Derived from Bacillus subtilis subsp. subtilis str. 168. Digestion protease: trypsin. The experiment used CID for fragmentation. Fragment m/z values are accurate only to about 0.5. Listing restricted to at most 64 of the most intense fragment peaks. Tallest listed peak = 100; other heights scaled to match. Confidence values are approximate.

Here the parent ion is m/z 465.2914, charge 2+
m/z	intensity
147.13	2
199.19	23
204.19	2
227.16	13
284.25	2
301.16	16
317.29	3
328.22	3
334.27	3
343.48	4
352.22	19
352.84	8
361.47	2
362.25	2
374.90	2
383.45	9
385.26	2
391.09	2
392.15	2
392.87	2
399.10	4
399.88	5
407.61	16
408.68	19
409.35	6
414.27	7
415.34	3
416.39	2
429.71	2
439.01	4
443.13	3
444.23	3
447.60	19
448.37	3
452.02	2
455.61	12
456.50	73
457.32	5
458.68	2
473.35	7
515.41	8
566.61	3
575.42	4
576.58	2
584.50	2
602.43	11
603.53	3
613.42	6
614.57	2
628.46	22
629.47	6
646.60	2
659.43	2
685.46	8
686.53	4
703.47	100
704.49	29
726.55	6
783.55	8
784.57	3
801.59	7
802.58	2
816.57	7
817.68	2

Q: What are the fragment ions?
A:
y6: 703.47
prec-H2O^2: 456.50
y6 13C: 704.49
a2: 199.19
y7^2: 408.68
y6^2: 352.22
b2: 227.16
y5: 602.43
y6-H2O: 685.46
b7: 783.55
y4: 473.35
y7: 816.57
b6: 726.55
b5: 613.42
y3: 317.29
b7 13C: 784.57
y5 13C: 603.53
b3: 328.22
y2: 204.19
y7 13C: 817.68
y1: 147.13
y5-H2O: 584.50
b5 13C: 614.57

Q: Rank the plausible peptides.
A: LLTERLGK
How sure: secure, 99%

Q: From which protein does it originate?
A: Enolase (eno, P37869), residues 300 to 307.

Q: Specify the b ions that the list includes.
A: b2, b3, b5, b6 and b7.

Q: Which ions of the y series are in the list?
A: y1, y2, y3, y4, y5, y6 and y7.

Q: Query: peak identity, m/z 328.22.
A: m/z 328.22, ion b3, the first 3 residues (LLT), charge 1+.